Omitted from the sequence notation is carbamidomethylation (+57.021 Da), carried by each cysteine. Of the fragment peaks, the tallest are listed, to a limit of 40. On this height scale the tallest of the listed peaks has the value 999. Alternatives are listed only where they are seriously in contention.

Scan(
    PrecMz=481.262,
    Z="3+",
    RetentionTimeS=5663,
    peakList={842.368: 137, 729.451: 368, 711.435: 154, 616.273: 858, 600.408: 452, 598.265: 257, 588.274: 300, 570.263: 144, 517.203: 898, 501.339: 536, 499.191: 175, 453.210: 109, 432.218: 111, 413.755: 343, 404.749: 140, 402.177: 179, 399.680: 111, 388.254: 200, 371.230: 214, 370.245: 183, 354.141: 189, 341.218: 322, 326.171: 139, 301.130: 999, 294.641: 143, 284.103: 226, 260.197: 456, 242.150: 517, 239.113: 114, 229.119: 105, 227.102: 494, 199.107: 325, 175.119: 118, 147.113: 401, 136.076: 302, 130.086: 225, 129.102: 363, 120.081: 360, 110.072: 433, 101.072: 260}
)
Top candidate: YHTDVPEVLQLK
Estimated probability: 0.99
Mods: none
Formula: C66H104N16O20
Monoisotopic mass: 1440.7613 Da
Bond coverage: 10 of 11
Order taken from the database: Y1-H2
Ions assigned: immonium Q (101.072); immonium H (110.072); y1-H2O (129.102); y1-NH3 (130.086); immonium Y (136.076); y1 (147.113); int(PE-CO) (199.107); int(PE) (227.102); int(EV) (229.119); int(HT) (239.113); int(LQ) (242.150); y2 (260.197); b2 (301.130); int(VPE) (326.171); int(VLQ) (341.218); int(HTD) (354.141); y3-H2O (370.245); y3-NH3 (371.230); y3 (388.254); b3 (402.177); y7-H2O++ (404.749); y7++ (413.755); int(HTDV) (453.210); b4-H2O (499.191); y4 (501.339); b4 (517.203); a5 (588.274); b5-H2O (598.265); y5 (600.408); b5 (616.273); y6-H2O (711.435); y6 (729.451); b7 (842.368)

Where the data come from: Material from Chlamydomonas reinhardtii was analysed. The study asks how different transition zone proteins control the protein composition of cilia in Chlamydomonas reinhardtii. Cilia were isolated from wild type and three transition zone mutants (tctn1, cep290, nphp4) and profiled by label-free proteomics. The sample: strain: 21gr (CC-1690, mt+); genotype: wild type; material: cilia. For digestion, trypsin was used. Instrument used: Q Exactive HF. Fragmentation used: HCD.